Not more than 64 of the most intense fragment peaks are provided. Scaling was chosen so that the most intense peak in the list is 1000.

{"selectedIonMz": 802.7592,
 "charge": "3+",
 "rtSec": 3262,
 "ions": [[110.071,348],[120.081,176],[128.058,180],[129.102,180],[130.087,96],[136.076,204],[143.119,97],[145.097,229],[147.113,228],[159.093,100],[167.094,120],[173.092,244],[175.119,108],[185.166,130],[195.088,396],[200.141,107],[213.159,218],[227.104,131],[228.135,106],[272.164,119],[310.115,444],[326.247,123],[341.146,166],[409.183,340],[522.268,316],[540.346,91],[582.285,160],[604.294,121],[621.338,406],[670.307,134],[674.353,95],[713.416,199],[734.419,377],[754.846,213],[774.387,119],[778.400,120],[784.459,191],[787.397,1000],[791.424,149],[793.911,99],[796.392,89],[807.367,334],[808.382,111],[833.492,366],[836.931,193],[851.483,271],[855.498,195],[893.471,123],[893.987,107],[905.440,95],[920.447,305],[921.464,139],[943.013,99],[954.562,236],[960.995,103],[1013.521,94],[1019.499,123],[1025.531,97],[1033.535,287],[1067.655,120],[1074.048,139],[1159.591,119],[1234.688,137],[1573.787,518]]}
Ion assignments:
ion	m/z
y14++	787.397
y14+	1573.787
b3+	310.115
b6+	621.338
b2+	195.088
b7+	734.419
b8+	833.492
immonium H	110.071
b4+	409.183
y7+	807.367
b5+	522.268
y8+	920.447
y9+	1033.535
y1+	147.113
VL internal	213.159
immonium Y	136.076
y15++	836.931
y1-H2O+	129.102
PEN internal	341.146
y6+	670.307
PE internal	227.104
VL-CO internal	185.166
y16++	893.471
y14-H2O++	778.400
a2+	167.094
y17++	943.013
y1-NH3+	130.087
y12++	674.353
Top candidate: GHDVLVLVPENSLLIHDSASYK
Probability: 99%
Formula: C108H172N28O34
Monoisotopic mass: 2405.2591 Da
Mass error: -1.4 ppm
Explained intensity: 60%
Bond coverage: 13 of 21
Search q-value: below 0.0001
Precursor neutral mass: 2405.256 Da
Order not fixed by the main ion series: G1-H2, P9-E10, N11-L13, D17-Y21

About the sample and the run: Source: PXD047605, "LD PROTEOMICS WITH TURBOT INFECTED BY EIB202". This sample is of Scophthalmus maximus origin. Recorded for this sample: material: liver lipid droplets; time: 48 hours post-injection; treatment: PBS injection (control). The peptides come from proteins digested with trypsin. Run on Q Exactive HF, fragmented with HCD.